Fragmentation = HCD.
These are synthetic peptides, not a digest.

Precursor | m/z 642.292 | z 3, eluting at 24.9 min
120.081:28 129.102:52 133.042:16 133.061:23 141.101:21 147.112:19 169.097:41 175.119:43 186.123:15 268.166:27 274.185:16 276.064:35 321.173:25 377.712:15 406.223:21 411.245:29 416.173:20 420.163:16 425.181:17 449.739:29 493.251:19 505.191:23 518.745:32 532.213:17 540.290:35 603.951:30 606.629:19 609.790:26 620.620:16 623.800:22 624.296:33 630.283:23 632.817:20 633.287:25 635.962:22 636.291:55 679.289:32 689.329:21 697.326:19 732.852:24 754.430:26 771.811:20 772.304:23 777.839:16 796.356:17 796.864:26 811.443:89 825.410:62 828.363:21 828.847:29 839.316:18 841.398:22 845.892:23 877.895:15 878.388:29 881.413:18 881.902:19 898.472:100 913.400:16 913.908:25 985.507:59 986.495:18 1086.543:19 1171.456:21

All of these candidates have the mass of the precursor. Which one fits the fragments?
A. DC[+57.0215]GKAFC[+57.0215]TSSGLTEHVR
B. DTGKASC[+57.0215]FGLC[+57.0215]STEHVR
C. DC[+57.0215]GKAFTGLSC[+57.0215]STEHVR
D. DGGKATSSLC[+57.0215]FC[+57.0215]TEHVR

Select A (DC[+57.0215]GKAFC[+57.0215]TSSGLTEHVR).

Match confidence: 0.99
Peak labels: 898.47 = y8; 811.44 = y7; 825.41 = y15²⁺; 985.51 = y9; 636.29 = p-H2O³⁺; 175.12 = y1; 540.29 = y4; 276.06 = b2; 624.30 = y11²⁺+i; 679.29 = b6; 603.95 = y16³⁺; 449.74 = y8²⁺; 411.25 = y3; 120.08 = immonium F; 754.43 = y6; 321.17 = y5²⁺; 732.85 = y13²⁺; 505.19 = b9-H2O²⁺; 623.80 = y11²⁺; 1171.46 = b11; 406.22 = y7²⁺; 697.33 = y12²⁺; 493.25 = y9²⁺; 1086.54 = y10; 839.32 = b7; 532.21 = b5; 420.16 = b7²⁺; 133.04 = immonium C(cam); 274.19 = y2; 377.71 = y6²⁺; 186.12 = int(GK)